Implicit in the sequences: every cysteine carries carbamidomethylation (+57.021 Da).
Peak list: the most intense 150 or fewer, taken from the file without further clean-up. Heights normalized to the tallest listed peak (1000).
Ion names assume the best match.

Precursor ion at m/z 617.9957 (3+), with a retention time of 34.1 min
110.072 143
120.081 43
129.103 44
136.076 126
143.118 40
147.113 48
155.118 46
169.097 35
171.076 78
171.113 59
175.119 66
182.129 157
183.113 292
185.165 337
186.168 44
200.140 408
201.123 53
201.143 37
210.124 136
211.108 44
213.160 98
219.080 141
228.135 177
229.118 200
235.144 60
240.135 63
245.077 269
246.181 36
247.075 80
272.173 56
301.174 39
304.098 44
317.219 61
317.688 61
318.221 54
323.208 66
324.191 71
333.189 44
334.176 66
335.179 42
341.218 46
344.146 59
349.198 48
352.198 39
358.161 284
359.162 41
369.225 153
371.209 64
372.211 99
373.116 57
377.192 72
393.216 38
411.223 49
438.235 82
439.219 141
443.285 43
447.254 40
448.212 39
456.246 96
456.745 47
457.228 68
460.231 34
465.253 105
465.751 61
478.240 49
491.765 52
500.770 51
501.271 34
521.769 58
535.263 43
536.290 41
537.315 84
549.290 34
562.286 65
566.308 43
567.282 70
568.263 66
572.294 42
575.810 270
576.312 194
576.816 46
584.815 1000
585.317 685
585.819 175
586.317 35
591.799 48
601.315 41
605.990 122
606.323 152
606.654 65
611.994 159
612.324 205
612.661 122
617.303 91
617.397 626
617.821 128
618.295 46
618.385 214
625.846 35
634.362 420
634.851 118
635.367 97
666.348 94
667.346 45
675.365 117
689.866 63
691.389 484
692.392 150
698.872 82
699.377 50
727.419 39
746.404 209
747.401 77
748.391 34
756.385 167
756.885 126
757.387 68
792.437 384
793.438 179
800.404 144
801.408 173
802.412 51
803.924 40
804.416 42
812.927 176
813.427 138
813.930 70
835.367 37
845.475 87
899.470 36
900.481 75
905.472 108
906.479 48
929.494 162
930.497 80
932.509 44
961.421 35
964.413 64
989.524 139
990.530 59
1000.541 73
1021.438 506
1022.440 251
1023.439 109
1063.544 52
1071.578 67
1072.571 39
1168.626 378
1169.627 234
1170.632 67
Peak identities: 175.119 y1+, 272.173 y2+, 369.225 y3+, 537.315 y5+, 634.362 y6+, 317.688 y6++, 691.389 y7+, 792.437 y8+, 929.494 y9+, 465.253 y9++, 1000.541 y10+, 500.770 y10++, 1071.578 y11+, 536.290 y11++, 1168.626 y12+, 584.815 y12++, 698.872 y14++, 756.385 y15++, 812.927 y16++, 228.135 b2+, 341.218 b3+, 456.246 b4+, 352.198 y3-NH3+, 491.765 y10-H2O++, 575.810 y12-H2O++, 689.866 y14-H2O++, 803.924 y16-H2O++, 210.124 b2-H2O+, 211.108 b2-NH3+, 323.208 b3-H2O+, 324.191 b3-NH3+, 438.235 b4-H2O+, 439.219 b4-NH3+, 567.282 b5-H2O+, 568.263 b5-NH3+, 666.348 b6-H2O+, 905.472 b9-H2O+, 521.769 b10-H2O++, 572.294 b11-H2O++, 200.140 a2+, 611.994 precursor-H2O+++, 612.324 precursor-NH3+++, 169.097 PA internal, 185.165 VL-CO internal, 201.123 LD-CO internal, 213.160 VL internal, 229.118 LD internal, 240.135 PAA internal, 245.077 DE internal, 344.146 DEV internal, 358.161 LDE internal, 377.192 PAAH internal, 457.228 VLDE internal, 478.240 PAAHT internal, 535.263 PAAHTG internal, 110.072 Imm-H, 186.168 VL-CO internal isotope, 201.143 a2+ isotope, 359.162 LDE internal isotope, 465.751 y9++ isotope, 501.271 y10++ isotope, 576.312 y12-H2O++ isotope, 576.816 y12-H2O++ 2nd isotope, 585.317 y12++ isotope, 585.819 y12++ 2nd isotope, 586.317 y12++ 3rd isotope, 612.661 precursor-NH3+++ isotope, 635.367 y6+ isotope, 667.346 b6-H2O+ isotope, 692.392 y7+ isotope, 699.377 y14++ isotope, 756.885 y15++ isotope, 757.387 y15++ 2nd isotope, 793.438 y8+ isotope, 813.427 y16++ isotope, 813.930 y16++ 2nd isotope, 906.479 b9-H2O+ isotope, 930.497 y9+ isotope, 1169.627 y12+ isotope, 1170.632 y12+ 2nd isotope
Suggested sequence: QVLDEVPAAHTGPPAPPR, probability 99%
Calculated mass: 1850.9639 Da; Explained intensity: 64%; Order not fixed by the main ion series: Q1-V2, E5-V6, P14-A15

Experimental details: Sample: Homo sapiens. Fragmentation = HCD.